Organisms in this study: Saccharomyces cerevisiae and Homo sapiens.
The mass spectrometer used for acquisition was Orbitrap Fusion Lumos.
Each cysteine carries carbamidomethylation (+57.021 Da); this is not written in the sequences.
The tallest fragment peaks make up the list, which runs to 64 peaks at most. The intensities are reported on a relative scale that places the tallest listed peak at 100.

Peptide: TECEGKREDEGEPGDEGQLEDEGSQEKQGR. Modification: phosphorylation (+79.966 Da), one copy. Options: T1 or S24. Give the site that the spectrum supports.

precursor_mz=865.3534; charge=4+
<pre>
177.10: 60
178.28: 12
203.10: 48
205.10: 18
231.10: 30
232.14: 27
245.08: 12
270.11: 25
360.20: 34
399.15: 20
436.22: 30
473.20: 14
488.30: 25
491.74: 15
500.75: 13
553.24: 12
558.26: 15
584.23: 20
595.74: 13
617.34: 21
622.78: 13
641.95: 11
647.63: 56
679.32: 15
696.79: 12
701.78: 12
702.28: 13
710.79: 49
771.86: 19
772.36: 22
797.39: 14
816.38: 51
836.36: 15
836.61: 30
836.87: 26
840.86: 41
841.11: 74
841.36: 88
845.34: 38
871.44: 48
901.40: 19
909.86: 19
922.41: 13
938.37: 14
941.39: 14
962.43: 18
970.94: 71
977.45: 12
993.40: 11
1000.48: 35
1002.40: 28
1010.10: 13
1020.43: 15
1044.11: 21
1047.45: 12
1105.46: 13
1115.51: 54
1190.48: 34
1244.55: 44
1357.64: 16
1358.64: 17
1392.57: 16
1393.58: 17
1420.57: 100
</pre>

The modification is on S24: TECEGKREDEGEPGDEGQLEDEGS[Phospho]QEKQGR. For b12^2 at 710.79, b15^2 at 845.34 and b12 at 1420.57, S24 gives a match and placement on T1 gives none.

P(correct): 99%
Fragment assignments:
203.10	a2
231.10	b2
232.14	y2
245.08	int(ED)
270.11	int(PGD)
360.20	y3
399.15	int(EPGD)
436.22	y8-98^2
488.30	y4
500.75	y9-98^2
553.24	b9^2
558.26	y10-98^2
584.23	int(PGDEGQ)
617.34	y5
622.78	y11-98^2
679.32	y12-98^2
701.78	b12-18^2
702.28	b12-18^2 iso1
710.79	b12^2
771.86	y14-98^2
772.36	y14-98^2 iso1
840.86	prec-98^4
841.11	prec-98^4 iso1
841.36	prec-98^4 iso2
845.34	b15^2
871.44	y8-98
909.86	b16^2
922.41	y17-98^2
938.37	b17^2
970.94	y18-98^2
993.40	b18-18^2
1000.48	y9-98
1002.40	b18^2
1105.46	b9
1115.51	y10-98
1244.55	y11-98
1357.64	y12-98
1358.64	y12-98 iso1
1392.57	a12
1393.58	a12 iso1
1420.57	b12